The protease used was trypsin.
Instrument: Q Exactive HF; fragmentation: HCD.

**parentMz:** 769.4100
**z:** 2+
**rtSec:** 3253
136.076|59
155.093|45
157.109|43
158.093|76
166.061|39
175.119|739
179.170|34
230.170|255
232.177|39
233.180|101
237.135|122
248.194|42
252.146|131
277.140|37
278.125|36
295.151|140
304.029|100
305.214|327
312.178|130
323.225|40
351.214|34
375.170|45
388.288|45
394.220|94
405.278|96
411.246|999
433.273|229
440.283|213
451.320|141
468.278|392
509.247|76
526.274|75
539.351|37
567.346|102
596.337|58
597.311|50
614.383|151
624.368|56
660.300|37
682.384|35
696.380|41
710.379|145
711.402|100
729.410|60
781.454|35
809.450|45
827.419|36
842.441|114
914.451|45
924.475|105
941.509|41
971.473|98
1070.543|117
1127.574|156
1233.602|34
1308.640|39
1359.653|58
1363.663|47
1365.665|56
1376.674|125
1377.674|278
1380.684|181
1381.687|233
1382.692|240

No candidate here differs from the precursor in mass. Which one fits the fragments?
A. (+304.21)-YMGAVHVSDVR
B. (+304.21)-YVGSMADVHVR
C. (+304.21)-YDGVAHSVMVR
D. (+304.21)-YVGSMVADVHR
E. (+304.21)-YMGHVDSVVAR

(D)
Ion matches (b and y): 3 for A, 13 for B, 3 for C, 17 for D and 4 for E.

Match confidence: very strong
Annotated peaks:
mz,ion
136.076,imm Y
157.109,y1-H2O
158.093,y1-NH3
175.119,y1
237.135,int VH
295.151,y2-NH3
305.214,cleaved tag
312.178,y2
375.170,int VGSM
394.220,y3-NH3
411.246,y3
440.283,a1
468.278,b1
509.247,y4-NH3
526.274,y4
539.351,a2
567.346,b2
597.311,y5
624.368,b3
696.380,y6
711.402,b4
827.419,y7
842.441,b5
914.451,y8
941.509,b6
971.473,y9
1070.543,y10
1127.574,b8